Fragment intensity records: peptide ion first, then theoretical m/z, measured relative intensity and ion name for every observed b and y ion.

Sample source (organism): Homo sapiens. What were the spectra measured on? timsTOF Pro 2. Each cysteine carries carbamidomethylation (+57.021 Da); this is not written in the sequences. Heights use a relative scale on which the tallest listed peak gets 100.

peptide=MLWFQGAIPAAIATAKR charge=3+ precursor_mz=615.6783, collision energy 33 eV
273.672 64 y(5)++
374.251 45 y(3)
431.211 36 b(3)
449.777 29 y(9)++
475.299 31 y(4)
506.319 69 y(10)++
546.336 93 y(5)
570.348 15 y(12)++
578.280 32 b(4)
634.378 86 y(13)++
659.420 13 y(6)
706.338 56 b(5)
730.457 67 y(7)
763.360 35 b(6)
801.494 12 y(8)
834.397 12 b(7)
898.547 100 y(9)
1011.631 48 y(10)
1082.668 12 y(11)
1139.690 45 y(12)
1267.748 32 y(13)

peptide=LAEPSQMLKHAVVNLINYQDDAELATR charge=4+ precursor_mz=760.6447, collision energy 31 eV
314.171 100 b(3)
347.204 80 y(3)
460.288 65 y(4)
509.744 77 y(9)++
589.330 38 y(5)
591.275 38 y(10)++
603.819 14 b(11)++
626.314 16 b(6)
648.297 30 y(11)++
660.367 41 y(6)
704.839 72 y(12)++
759.909 71 b(14)++
775.394 29 y(7)
816.451 99 b(15)++
872.993 75 b(16)++
890.421 83 y(8)
930.014 64 b(17)++
998.534 16 b(9)
1011.546 20 b(18)++
1018.480 71 y(9)
1075.575 38 b(19)++
1207.628 38 y(21)++
1290.642 35 b(23)++
1295.586 32 y(11)
1408.670 36 y(12)

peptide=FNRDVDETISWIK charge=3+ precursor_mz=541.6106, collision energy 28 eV
260.197 11 y(2)
323.700 69 y(5)++
374.224 100 y(6)++
418.220 20 b(3)
438.696 19 b(7)++
446.276 39 y(3)
533.247 10 b(4)
533.308 70 y(4)
632.315 46 b(5)
646.392 10 y(5)
681.357 10 y(11)++
738.378 39 y(12)++
747.342 44 b(6)
747.440 9 y(6)
876.385 43 b(7)
977.432 39 b(8)
991.509 25 y(8)

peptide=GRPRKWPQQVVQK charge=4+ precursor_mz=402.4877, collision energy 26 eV
275.171 5 y(2)
298.193 19 b(5)++
374.240 5 y(3)
391.233 20 b(6)++
439.759 20 b(7)++
467.284 19 b(4)
473.308 5 y(4)
503.788 100 b(8)++
567.818 34 b(9)++
595.379 14 b(5)
601.367 17 y(5)
617.352 5 b(10)++
648.880 5 y(10)++
697.407 22 y(11)++
781.458 16 b(6)

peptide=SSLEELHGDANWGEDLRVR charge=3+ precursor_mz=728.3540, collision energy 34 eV
272.190 14 y(4)++
288.155 26 b(3)
329.703 69 y(5)++
417.198 40 b(4)
422.735 48 y(7)++
484.720 12 b(9)++
515.775 75 y(8)++
543.373 13 y(4)
546.241 36 b(5)
572.797 14 y(9)++
608.315 49 y(10)++
659.325 26 b(6)
665.829 35 y(11)++
694.339 48 y(12)++
762.869 100 y(13)++
796.384 27 b(7)
819.411 60 y(14)++
844.464 33 y(7)
883.932 26 y(15)++
948.453 93 y(16)++
968.432 25 b(9)
1004.972 58 b(18)++
1004.995 55 y(17)++
1339.591 12 b(12)
1640.682 12 b(15)

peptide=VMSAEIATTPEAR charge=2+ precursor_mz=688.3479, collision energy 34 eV
175.119 48 y(1)
472.251 83 y(4)
518.228 29 b(5)
631.312 32 b(6)
674.347 27 y(6)
745.384 77 y(7)
858.468 12 y(8)
987.511 100 y(9)
1145.580 29 y(11)

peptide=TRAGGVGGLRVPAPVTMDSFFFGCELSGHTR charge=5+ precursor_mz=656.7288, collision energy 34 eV
443.236 42 b(5)
463.270 32 b(10)++
470.247 27 y(4)
480.222 44 y(8)++
508.733 39 y(9)++
512.804 6 b(11)++
542.305 15 b(6)
557.279 27 y(5)
582.267 35 y(10)++
596.849 100 b(13)++
645.375 30 b(14)++
655.801 35 y(11)++
656.347 31 b(8)
670.363 25 y(6)
694.910 51 b(15)++
745.434 17 b(16)++
799.406 29 y(7)
959.436 14 y(8)
985.517 6 b(20)++
1016.458 16 y(9)
1163.526 6 y(10)
1310.595 19 y(11)
1312.641 12 y(23)++